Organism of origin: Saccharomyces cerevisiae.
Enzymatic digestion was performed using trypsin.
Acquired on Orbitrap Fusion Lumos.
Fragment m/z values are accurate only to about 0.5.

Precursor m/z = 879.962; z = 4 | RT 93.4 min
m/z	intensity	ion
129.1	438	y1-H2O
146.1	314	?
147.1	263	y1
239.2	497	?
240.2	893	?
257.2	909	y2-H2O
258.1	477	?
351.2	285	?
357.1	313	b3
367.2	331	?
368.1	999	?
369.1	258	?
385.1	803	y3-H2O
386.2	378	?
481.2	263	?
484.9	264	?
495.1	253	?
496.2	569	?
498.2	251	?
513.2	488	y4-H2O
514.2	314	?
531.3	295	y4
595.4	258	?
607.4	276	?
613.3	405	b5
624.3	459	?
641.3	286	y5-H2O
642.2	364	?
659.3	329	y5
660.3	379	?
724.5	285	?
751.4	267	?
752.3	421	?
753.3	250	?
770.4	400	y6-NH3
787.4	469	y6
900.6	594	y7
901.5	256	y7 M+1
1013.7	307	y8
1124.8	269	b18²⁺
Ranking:
* VEQQQQQQQQQQQQQLLQQQLLQQQQQK | 0.90
Formula: C145H242N50O52; Bonds covered: 9 of 27